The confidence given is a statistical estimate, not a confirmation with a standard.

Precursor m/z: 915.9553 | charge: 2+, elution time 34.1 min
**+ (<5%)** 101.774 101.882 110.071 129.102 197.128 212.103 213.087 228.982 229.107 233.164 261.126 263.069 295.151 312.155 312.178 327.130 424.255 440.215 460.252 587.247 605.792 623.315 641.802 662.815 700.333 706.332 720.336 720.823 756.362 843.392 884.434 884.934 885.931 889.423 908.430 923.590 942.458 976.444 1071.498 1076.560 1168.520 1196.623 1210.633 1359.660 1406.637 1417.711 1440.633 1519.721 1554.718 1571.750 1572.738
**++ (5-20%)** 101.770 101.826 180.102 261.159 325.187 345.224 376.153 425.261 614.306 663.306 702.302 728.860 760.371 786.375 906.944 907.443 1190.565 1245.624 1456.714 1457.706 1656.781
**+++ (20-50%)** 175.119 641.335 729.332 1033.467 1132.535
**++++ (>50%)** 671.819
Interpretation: FIIN[Deamidated]DREVSDSEIHR (0.99)
Modifications: deamidation on N4
Calculated monoisotopic mass: 1829.8908 Da
Precursor mass error: +2.9 ppm
Intensity explained: 55%
Cleavages seen: 12 of 14
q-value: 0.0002
Protein match: Myomesin-2 (MYOM2, P54296)
Position in protein: 1049-1063
Precursor neutral mass: 1829.896 Da
Order not shown by the fragments: F1-I2, S11-E12
Matched peaks: imm(H) at 110.07; y1 at 175.12; a2 at 233.16; b2 at 261.16; y2-NH3 at 295.15; y2 at 312.18; y3 at 425.26; y10-NH3++ at 605.79; y10++ at 614.31; y5 at 641.34; y11-H2O++ at 662.82; y11-NH3++ at 663.31; y11++ at 671.82; y12-NH3++ at 720.82; y12++ at 729.33; y6 at 756.36; b13++ at 760.37; y7 at 843.39; p-H2O++ at 906.94; p-NH3++ at 907.44; y8 at 942.46; y9 at 1071.50; b10 at 1190.57; b12 at 1406.64; y12-NH3 at 1440.63; b13 at 1519.72; b14 at 1656.78

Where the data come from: Source species: Homo sapiens. The sample: material: right atrium biopsy; clinical group: mitral valve regurgitation; fraction: 9. The digestion used trypsin. Instrument: Q Exactive (fragmentation by HCD).